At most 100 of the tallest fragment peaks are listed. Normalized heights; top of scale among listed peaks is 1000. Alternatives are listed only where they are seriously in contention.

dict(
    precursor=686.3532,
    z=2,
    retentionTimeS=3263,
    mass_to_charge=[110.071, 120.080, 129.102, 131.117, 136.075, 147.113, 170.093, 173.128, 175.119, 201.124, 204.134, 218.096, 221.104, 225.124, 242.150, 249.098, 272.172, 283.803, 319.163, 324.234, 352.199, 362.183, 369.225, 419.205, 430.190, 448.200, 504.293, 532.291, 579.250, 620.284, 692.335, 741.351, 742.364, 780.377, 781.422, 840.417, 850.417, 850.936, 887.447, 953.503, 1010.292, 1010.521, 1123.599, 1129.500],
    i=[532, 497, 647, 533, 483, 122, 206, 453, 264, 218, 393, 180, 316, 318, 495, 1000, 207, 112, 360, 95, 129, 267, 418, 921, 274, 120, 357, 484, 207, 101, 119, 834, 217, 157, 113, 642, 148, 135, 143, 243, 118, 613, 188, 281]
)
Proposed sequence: (-17.03)-QHLGLVGGEEPPR
ID confidence: near certain
Lower-ranked matches: -
PTMs: cyclisation to pyroglutamate on the N-terminus
Chemical formula: C60H94N18O19
Calculated mass: 1370.6943 Da
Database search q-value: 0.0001
Protein: Platelet glycoprotein V (GP5, P40197)
Observed mass: 1370.692 Da
Stretches of unproven order: Q1-H2, G7-E10
Ion assignments: 249.098 -> b2+, 419.205 -> b4+, 741.351 -> y7+, 840.417 -> y8+, 1010.521 -> y10+, 110.071 -> imm H, 532.291 -> b5+, 369.225 -> y3+, 504.293 -> a5+, 221.104 -> a2+, 362.183 -> b3+, 175.119 -> y1+, 953.503 -> y9+, 272.172 -> y2+, 1123.599 -> y11+, 352.199 -> y3-NH3+

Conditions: Organism of origin: Homo sapiens. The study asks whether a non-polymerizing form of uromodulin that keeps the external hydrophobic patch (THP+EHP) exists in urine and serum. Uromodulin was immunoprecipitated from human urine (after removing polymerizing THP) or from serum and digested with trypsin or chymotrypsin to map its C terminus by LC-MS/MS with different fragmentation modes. Sample details: material: urine; method: Orbitrap Exploris 480, FAIMS 3 compensation voltages, 180 min gradient. The enzyme used for digestion was trypsin. Fragmentation was done with HCD.